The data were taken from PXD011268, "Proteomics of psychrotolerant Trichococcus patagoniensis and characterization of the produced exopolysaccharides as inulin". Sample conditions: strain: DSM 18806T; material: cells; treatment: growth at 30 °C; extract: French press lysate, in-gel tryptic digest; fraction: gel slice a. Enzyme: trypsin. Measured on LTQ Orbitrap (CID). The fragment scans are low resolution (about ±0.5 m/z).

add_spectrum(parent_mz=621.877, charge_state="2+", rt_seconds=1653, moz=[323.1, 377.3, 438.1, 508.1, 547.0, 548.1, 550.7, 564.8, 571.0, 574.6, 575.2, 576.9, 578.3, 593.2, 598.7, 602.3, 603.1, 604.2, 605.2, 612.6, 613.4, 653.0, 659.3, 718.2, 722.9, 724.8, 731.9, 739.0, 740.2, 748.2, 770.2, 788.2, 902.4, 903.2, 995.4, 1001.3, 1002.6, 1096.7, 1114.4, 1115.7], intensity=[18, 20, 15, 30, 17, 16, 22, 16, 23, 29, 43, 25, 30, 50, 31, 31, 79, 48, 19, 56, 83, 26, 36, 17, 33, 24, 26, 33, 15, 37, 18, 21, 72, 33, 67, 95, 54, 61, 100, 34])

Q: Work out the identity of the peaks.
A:
* 659.3 = y6
* 788.2 = y7
* 902.4 = y8
* 1001.3 = y9
* 1114.4 = y10
* 995.4 = b9
* 323.1 = b3-H2O
* 438.1 = b4-NH3
* 612.6 = precursor-H2O²⁺
* 903.2 = y8 13C

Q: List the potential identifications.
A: KLVNELNALTK
Assignment confidence: secure
Next best: none found

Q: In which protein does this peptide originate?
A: Beta-galactosidase (C8U37_11660, A0A2T5IG11), residues 407 to 417.